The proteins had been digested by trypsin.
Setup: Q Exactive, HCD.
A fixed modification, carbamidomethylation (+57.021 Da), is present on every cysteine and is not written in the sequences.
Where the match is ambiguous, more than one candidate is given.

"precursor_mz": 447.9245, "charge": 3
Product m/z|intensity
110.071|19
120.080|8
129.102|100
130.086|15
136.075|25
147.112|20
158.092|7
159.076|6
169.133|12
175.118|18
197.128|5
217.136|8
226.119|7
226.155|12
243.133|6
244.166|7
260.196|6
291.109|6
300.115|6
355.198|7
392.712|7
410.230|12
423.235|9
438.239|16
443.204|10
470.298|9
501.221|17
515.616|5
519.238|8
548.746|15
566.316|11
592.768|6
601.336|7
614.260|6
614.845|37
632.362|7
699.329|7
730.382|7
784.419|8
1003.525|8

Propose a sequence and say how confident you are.
LPKEIEEDKLK
Match confidence: very high, 99%

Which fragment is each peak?
y1 +K = 147.112, y2 +L = 260.196, y5 +EDK = 632.362, y8 +EIE = 1003.525, y9++ +K = 566.316, y10++ +P = 614.845, y10+++ = 410.230, y1-H2O = 129.102, y1-NH3 = 130.086, internal-PKE = 355.198, internal-EIEE = 501.221